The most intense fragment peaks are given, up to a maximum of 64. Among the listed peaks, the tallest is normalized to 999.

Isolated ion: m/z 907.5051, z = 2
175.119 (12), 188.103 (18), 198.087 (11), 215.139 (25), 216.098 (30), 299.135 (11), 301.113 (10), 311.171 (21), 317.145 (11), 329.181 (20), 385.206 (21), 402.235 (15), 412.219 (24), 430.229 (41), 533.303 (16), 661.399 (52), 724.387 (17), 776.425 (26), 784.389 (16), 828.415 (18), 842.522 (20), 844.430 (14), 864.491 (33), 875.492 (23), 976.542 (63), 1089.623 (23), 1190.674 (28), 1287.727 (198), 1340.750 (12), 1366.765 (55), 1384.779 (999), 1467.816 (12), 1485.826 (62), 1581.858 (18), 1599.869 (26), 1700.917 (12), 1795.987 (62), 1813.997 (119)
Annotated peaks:
| m/z | ion |
|---|---|
| 175.12 | y1+ |
| 533.30 | y5+ |
| 661.40 | y6+ |
| 776.43 | y7+ |
| 875.49 | y8+ |
| 976.54 | y9+ |
| 1089.62 | y10+ |
| 1190.67 | y11+ |
| 1287.73 | y12+ |
| 1384.78 | y13+ |
| 1485.83 | y14+ |
| 1599.87 | y15+ |
| 1700.92 | y16+ |
| 215.14 | b2+ |
| 329.18 | b3+ |
| 430.23 | b4+ |
| 1366.77 | y13-H2O+ |
| 1467.82 | y14-H2O+ |
| 1581.86 | y15-H2O+ |
| 311.17 | b3-H2O+ |
| 412.22 | b4-H2O+ |
| 402.24 | a4+ |
| 1814.00 | parent+ |
| 188.10 | TN-CO internal |
| 198.09 | TN-H2O internal |
| 216.10 | TN internal |
| 299.14 | TNT-H2O internal |
| 317.15 | TNT internal |
Interpretation: LTNTPPTLTVDKSTVAR, 0.99
PTMs: none; Elemental formula: C78H136N22O27; Precursor mass error: +0.6 ppm; Bond coverage: 13 of 16; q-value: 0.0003; Measured neutral mass: 1812.996 Da

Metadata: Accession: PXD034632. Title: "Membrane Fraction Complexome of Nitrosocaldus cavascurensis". The origin of the sample is Candidatus Nitrosocaldus cavascurensis. Sample details: material: cell membrane fraction; medium: freshwater medium with 1 mM ammonium chloride and 1 mM pyruvate; setting: bioreactor batch culture at 68 °C, pH 7.0; extract: n-dodecyl-beta-D-maltoside solubilized membrane proteins, blue-native PAGE gel bands. For digestion, trypsin was used. Measurements were performed with Q Exactive HF as the instrument. Processing: isotope clusters collapsed and converted to charge 1; other peaks left as measured.